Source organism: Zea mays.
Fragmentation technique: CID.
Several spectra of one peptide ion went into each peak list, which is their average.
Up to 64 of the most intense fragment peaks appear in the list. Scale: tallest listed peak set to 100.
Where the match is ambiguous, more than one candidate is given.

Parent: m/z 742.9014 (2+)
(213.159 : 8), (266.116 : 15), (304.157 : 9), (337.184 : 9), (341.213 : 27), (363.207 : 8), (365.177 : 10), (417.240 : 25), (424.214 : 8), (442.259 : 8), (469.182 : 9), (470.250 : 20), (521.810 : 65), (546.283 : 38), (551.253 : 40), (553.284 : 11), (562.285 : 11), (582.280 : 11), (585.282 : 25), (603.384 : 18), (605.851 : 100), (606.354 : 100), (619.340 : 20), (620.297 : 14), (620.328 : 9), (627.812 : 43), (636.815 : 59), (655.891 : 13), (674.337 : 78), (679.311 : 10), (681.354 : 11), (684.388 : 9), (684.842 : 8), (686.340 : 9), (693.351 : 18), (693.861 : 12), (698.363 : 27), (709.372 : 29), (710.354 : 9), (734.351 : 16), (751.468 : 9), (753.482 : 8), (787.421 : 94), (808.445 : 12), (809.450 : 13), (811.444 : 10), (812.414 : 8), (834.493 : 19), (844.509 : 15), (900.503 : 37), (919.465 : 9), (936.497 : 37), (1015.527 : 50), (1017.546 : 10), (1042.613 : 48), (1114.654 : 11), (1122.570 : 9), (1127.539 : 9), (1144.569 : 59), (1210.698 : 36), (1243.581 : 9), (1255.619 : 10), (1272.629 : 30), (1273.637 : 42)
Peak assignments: 304.157 -> y2, 417.240 -> y3, 546.283 -> y4, 674.337 -> y5, 787.421 -> y6, 900.503 -> y7, 1015.527 -> y8, 1144.569 -> y9, 1272.629 -> y10, 636.815 -> y10 2+, 693.351 -> y11 2+, 213.159 -> b2, 341.213 -> b3, 470.250 -> b4, 585.282 -> b5, 698.363 -> b6, 811.444 -> b7, 1127.539 -> y9-NH3, 627.812 -> y10-H2O 2+, 684.842 -> y11-NH3 2+, 442.259 -> a4, 693.861 -> y11 2+ isotope, 1273.637 -> y10 isotope
Call: VLQEDILQEIER (99%)
Modified residues: none
Formula: C64H109N17O23
Calculated mass: 1483.7882 Da
Share of listed intensity explained: 47%
Residues the ladder does not order: E11-R12